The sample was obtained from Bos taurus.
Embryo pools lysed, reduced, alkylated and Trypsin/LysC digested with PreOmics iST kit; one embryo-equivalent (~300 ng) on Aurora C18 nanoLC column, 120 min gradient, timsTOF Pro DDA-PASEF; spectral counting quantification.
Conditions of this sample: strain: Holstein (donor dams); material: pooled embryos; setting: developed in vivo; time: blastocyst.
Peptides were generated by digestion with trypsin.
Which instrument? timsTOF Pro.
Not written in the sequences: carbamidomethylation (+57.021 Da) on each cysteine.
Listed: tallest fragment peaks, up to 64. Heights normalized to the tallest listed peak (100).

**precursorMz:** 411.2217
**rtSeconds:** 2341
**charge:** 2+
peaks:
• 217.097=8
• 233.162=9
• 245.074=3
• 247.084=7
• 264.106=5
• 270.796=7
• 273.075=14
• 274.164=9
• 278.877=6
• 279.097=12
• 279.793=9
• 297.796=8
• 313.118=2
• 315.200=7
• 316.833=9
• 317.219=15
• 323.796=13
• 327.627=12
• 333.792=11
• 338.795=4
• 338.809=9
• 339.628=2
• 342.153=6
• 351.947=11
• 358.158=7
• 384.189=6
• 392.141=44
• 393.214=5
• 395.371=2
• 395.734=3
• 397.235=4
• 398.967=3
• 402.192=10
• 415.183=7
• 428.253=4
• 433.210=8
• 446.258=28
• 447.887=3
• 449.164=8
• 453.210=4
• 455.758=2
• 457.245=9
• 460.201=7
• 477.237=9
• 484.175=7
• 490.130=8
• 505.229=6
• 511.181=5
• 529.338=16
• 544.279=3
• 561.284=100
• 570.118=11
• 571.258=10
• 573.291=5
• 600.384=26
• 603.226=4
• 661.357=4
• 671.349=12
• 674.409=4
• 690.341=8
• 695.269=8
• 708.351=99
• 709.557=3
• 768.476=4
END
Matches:
  LFDELGK (0.98)
Modifications: none
Chemical formula: C38H60N8O12
Monoisotopic mass: 820.4331 Da
Error: -5.1 ppm
Intensity explained: 45%
Source protein: Heat shock 70 kDa protein 4 (HSPA4, E1BBY7)
Neutral mass: 820.429 Da
Order not shown by the fragments: L5-K7
Peak identities:
233.162 → a2
317.219 → y3
358.158 → DEL internal
392.141 → FDE internal
415.183 → DELG internal
428.253 → y4-H2O
446.258 → y4
505.229 → b4
561.284 → y5
690.341 → y6-H2O
708.351 → y6